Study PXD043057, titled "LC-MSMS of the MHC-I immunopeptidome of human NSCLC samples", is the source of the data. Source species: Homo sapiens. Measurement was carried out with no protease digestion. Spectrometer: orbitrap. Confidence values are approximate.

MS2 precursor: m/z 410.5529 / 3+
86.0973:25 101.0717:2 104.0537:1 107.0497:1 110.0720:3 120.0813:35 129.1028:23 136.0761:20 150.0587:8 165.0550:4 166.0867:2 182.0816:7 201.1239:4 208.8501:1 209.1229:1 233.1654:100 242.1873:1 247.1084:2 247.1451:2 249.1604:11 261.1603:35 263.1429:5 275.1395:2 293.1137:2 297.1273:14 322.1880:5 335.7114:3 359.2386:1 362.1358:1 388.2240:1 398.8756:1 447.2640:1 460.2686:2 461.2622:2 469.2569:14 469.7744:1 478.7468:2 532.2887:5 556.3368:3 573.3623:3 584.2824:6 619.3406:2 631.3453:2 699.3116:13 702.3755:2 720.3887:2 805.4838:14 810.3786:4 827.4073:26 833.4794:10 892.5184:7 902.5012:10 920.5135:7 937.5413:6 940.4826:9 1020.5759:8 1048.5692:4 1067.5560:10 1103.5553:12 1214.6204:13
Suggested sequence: RRLFPYSQY
Confidence: 0.99
Matched intensity: 31%
From protein: DNA primase small subunit (PRIM1, P49642)
Organism: Homo sapiens
Neutral mass: 1228.637 Da
Residues the ladder does not order: R1-F4
Matched peaks: [(120.0813, "F immonium"), (86.0973, "L/I immonium"), (136.0761, "Y immonium"), (805.4838, "a_6"), (902.5012, "b_7-H2O"), (833.4794, "b_6"), (1020.5759, "a_8"), (182.0816, "y_1"), (892.5184, "a_7"), (920.5135, "b_7"), (1048.5692, "b_8"), (556.3368, "b_4-NH3"), (573.3623, "b_4"), (335.7114, "b_5^2+"), (101.0717, "Q immonium"), (293.1137, "y_2-NH3")]
Probable co-eluting peptide: KYIKDDFRF (3+), giving y_1 166.0867, y_2 322.1880, y_3 469.2569, y_4 584.2824, y_5 699.3116, y_6 827.4073, y_8 1103.5553